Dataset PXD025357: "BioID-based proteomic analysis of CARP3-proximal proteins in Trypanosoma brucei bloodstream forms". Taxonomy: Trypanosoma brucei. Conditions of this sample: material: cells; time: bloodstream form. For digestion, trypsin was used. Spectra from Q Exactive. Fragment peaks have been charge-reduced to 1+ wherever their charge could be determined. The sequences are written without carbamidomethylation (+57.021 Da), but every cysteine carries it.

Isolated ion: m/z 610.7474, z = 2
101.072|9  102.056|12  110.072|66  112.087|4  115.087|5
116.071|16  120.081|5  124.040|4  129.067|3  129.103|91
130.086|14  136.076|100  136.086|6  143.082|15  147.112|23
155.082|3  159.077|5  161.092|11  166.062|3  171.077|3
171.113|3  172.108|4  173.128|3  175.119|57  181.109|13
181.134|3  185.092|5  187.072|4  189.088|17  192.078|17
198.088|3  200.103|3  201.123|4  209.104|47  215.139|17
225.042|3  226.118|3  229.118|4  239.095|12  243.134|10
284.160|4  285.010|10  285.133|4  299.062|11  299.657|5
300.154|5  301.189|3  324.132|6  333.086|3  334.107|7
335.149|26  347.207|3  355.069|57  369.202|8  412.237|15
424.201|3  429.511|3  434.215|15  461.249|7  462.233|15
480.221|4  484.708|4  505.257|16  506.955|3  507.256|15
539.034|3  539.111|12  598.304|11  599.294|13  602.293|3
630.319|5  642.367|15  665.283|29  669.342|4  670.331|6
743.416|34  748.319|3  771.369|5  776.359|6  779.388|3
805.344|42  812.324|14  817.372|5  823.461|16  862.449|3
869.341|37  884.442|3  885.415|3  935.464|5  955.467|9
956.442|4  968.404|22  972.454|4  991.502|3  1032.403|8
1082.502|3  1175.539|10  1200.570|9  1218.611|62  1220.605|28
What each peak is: 175.119 y1 | 335.149 y2 | 434.215 y3 | 505.257 y4 | 665.283 y5 | 812.324 y6 | 869.341 y7 | 1032.403 y8 | 189.088 b2 | 748.319 y6-CH4SO | 805.344 y7-CH4SO | 968.404 y8-CH4SO | 171.077 b2-H2O | 161.092 a2 | 112.087 Imm-R-NH3 | 136.076 Imm-Y
Best hit: STYGM(ox)CAVCR (prob. 99%)
Formula: C47H77N15O17S3
Theoretical neutral mass: 1219.4784 Da
Mass error: +1.5 ppm
Matched intensity: 30%
Bonds covered: 8 of 9
Neutral mass: 1219.480 Da